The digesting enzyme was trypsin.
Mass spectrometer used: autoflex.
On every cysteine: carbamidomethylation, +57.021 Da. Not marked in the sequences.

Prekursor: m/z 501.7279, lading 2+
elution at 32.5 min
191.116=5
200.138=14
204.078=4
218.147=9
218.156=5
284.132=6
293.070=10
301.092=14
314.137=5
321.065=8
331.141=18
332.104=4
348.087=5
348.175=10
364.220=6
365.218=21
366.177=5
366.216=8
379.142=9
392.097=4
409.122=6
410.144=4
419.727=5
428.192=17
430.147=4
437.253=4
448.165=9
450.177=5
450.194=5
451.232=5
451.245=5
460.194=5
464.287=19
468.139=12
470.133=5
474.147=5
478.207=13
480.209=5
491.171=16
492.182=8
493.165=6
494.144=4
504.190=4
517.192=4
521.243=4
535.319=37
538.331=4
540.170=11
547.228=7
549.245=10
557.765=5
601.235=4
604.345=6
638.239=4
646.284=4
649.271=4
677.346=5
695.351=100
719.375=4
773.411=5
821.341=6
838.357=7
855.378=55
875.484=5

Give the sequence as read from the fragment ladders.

Taking the precursor at m/z 501.7279 with its charge of 2+, we get a neutral mass of 1001.441 Da.

y ladder, starting at 19.018 for water plus a proton, read from the C-terminus:
y2 218.147: +199.129 = a gap that may be A + K (this step gives no order)
y3 365.218: +147.071 = F
y4 464.287: +99.069 = V
y5 535.319: +71.032 = A
y6 695.351: +160.032 = C(+57.02)
y7 855.378: +160.027 = C(+57.02)
Subtracting the last y ion from MH+: 147.07 = F

From a start of one proton (1.007), the b ions read from the N-terminal end:
b? 468.139: +467.132 = a gap, not read here
b? 638.239: +170.100 = a gap that may be A + V, or G + L/I (this step gives no order)
From: last b ion; to: whole peptide (MH+ - H2O); difference: 346.20 = a gap, not read here

So far the sequence reads FCCAVF<gap 199.129>, with masses in place of the unread parts.

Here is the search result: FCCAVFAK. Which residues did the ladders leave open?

- AK: calculated 199.132, observed 199.129
Total: 1001.446 Da calculated, 1001.441 Da from the precursor.

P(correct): 0.99
Interpreted peaks: 695.35 = y6, 855.38 = y7, 535.32 = y5, 365.22 = y3, 464.29 = y4, 331.14 = CAV internal, 428.19 = y7++, 491.17 = CCAV internal, 200.14 = y2-H2O, 478.21 = CAVF internal, 468.14 = b3, 293.07 = CC-CO internal, 348.18 = y6++, 218.15 = y2, 321.07 = CC internal, 838.36 = y7-NH3, 638.24 = b5